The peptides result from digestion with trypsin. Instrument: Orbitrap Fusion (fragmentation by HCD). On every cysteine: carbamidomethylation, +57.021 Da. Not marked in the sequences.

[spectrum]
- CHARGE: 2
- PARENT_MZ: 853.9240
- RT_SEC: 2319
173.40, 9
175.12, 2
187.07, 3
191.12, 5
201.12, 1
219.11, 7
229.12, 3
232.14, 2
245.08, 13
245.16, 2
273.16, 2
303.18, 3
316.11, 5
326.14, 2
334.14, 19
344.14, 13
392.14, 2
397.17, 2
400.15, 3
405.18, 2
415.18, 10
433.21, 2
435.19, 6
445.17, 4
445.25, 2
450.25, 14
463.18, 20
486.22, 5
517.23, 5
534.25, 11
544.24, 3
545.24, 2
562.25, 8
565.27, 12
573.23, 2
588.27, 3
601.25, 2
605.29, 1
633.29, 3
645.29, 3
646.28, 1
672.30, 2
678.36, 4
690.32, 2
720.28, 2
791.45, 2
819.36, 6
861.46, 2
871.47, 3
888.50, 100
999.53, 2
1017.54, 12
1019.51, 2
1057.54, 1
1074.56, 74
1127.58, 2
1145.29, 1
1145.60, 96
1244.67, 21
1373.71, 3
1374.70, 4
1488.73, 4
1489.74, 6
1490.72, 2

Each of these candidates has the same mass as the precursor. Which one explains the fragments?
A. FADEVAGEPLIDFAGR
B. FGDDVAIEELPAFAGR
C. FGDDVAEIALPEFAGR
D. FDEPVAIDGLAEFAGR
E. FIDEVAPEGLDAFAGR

Choose A, FADEVAGEPLIDFAGR.

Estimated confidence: firm
Peaks accounted for:
- 175.12: y1 +R
- 232.14: y2 +G
- 303.18: y3 +A
- 450.25: y4 +F
- 565.27: y5 +D
- 678.36: y6 +I
- 791.45: y7 +L
- 888.50: y8 +P
- 1017.54: y9 +E
- 1074.56: y10 +G
- 1145.60: y11 +A
- 1244.67: y12 +V
- 1373.71: y13 +E
- 1488.73: y14 +D
- 219.11: b2 +FA
- 334.14: b3 +D
- 463.18: b4 +E
- 562.25: b5 +V
- 633.29: b6 +A
- 690.32: b7 +G
- 819.36: b8 +E
- 871.47: y8-NH3
- 999.53: y9-H2O
- 1057.54: y10-NH3
- 1127.58: y11-H2O
- 445.17: b4-H2O
- 544.24: b5-H2O
- 672.30: b7-H2O
- 191.12: a2
- 435.19: a4
- 534.25: a5
- 605.29: a6
- 187.07: int(AD)
- 201.12: int(EV-CO)
- 229.12: int(EV)
- 245.08: int(DE)
- 316.11: int(ADE)
- 326.14: int(DEV-H2O)
- 344.14: int(DEV)
- 415.18: int(ADEV)
- 1374.70: y13 13C
- 1489.74: y14 13C